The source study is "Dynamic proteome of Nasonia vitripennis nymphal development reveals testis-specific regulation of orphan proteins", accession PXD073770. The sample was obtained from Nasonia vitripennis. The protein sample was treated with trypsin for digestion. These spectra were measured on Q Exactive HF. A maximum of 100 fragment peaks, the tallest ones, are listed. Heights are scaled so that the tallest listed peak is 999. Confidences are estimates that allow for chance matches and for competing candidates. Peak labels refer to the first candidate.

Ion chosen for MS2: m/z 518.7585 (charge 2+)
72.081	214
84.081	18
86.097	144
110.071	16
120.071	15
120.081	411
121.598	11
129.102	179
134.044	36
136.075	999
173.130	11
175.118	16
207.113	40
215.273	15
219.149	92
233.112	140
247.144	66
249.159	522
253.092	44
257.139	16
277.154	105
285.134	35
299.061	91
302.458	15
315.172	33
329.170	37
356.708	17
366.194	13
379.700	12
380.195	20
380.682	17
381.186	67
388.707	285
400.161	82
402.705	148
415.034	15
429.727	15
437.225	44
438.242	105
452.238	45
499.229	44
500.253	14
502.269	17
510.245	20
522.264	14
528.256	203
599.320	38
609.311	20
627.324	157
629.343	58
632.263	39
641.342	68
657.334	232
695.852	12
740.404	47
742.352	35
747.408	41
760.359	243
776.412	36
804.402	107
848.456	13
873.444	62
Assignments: y1 +D at 134.04; y2 +V at 233.11; y5 +DHF at 632.26; y6 +K at 760.36; y6²⁺ at 380.68; y7 +L at 873.44; y7²⁺ at 437.23; b2 +YL at 277.15; b5 +KDH at 657.33; b5²⁺ at 329.17; b6 +F at 804.40; b6²⁺ at 402.71; b7²⁺ +V at 452.24; y4-H2O at 499.23; y6-H2O at 742.35; b4-H2O at 502.27; a2 at 249.16; p-NH3²⁺ at 510.25; int. FV-CO at 219.15; int. FV at 247.14; int. DH at 253.09; int. HF-CO at 257.14; int. HF at 285.13; int. KDH at 381.19; int. DHF at 400.16; int. KDHF at 528.26; imm. V at 72.08; imm. K-NH3 at 84.08; imm. L/I at 86.10; imm. H at 110.07; imm. F at 120.08; imm. Y at 136.08
Sequences that fit:
1. YLKDHFVD (confidence 99%)
Elemental formula: C49H69N11O14
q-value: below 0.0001